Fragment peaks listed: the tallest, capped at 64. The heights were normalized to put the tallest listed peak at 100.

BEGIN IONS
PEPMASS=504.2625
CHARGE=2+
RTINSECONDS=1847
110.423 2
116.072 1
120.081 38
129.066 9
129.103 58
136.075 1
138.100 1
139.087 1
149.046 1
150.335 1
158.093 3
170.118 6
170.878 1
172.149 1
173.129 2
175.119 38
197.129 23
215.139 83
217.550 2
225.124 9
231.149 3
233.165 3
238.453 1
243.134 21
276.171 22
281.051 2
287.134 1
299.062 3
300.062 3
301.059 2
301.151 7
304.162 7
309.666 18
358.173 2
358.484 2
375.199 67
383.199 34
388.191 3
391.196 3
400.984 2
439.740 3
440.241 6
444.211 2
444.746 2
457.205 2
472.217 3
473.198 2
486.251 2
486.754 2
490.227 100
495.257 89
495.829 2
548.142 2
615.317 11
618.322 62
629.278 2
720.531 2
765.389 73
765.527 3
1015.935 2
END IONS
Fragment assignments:
| m/z | ion |
|---|---|
| 175.119 | y1 |
| 304.162 | y2 |
| 375.199 | y3 |
| 490.227 | y4 |
| 618.322 | y5 |
| 309.666 | y5^2 |
| 765.389 | y6 |
| 383.199 | y6^2 |
| 439.740 | y7^2 |
| 243.134 | b2 |
| 158.093 | y1-17 |
| 287.134 | y2-17 |
| 358.173 | y3-17 |
| 472.217 | y4-18 |
| 473.198 | y4-17 |
| 301.151 | y5-17^2 |
| 225.124 | b2-18 |
| 615.317 | b5-18 |
| 215.139 | a2 |
| 495.257 | prec-18^2 |
| 276.171 | internal-FK |
| 391.196 | internal-FKD |
| 444.211 | internal-KDAE |
| 120.081 | immonium F |
Assignment: EIFKDAER, 0.99
Error: +2.1 ppm
From protein: Coagulation factor VII (F7, P08709)
Residues: 89-96
Organism: Homo sapiens
Measured neutral mass: 1006.510 Da
Stretches of unproven order: none

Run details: The sample was prepared from Homo sapiens. The proteins underwent trypsin digestion. MS/MS fragmentation: HCD.